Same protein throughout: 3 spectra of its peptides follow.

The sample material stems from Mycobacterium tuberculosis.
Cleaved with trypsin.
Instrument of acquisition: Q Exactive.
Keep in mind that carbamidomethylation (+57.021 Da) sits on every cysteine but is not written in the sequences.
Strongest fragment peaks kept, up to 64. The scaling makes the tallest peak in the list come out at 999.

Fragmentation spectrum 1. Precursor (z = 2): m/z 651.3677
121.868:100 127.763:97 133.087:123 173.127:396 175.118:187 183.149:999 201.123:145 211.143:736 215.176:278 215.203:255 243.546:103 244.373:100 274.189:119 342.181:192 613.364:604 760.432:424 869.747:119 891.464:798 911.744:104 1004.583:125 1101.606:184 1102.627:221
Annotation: y1 at 175.118; y2 at 274.189; y5 at 613.364; y6 at 760.432; y7 at 891.464; y9 at 1101.606; b2 at 201.123; a2 at 173.127; int LP-CO at 183.149; int LP at 211.143; int PIM at 342.181
Putative peptide: SLPIMFPIEVR
Conf.: almost certain

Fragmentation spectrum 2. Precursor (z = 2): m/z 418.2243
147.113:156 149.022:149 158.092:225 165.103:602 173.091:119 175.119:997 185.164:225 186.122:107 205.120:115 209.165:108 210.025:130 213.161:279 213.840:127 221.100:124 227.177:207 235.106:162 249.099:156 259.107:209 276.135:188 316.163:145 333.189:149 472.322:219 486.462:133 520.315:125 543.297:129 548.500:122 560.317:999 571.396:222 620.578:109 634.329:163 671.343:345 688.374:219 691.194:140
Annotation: y1 at 175.119; y3 at 333.189; y5 at 560.317; y6 at 688.374; b2 at 276.135; y1-NH3 at 158.092; y3-NH3 at 316.163; y6-NH3 at 671.343; b2-NH3 at 259.107
Putative peptide: FQNLSAR
Conf.: highly likely

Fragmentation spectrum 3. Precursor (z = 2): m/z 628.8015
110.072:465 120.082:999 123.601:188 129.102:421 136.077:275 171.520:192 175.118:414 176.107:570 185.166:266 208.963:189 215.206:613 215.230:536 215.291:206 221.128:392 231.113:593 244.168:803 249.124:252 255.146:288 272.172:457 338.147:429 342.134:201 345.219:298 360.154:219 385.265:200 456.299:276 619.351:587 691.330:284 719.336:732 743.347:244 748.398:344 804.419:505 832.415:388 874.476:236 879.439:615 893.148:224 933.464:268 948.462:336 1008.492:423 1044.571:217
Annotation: y1 at 175.118; y2 at 272.172; y4 at 456.299; y5 at 619.351; y6 at 748.398; y7 at 879.439; y8 at 1008.492; b2 at 249.124; y2-NH3 at 255.146; b2-H2O at 231.113; b3-H2O at 360.154; a2 at 221.128; imm F at 120.082; imm Y at 136.077
Putative peptide: FTEMEYAIPR
Conf.: almost certain

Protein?
L-gulono-1,4-lactone dehydrogenase (Rv1771, P9WIT3).

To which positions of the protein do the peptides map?
FQNLSAR (128-134), FTEMEYAIPR (296-305), SLPIMFPIEVR (323-333).

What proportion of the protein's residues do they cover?
Sequence coverage: 28/428 residues, 7%.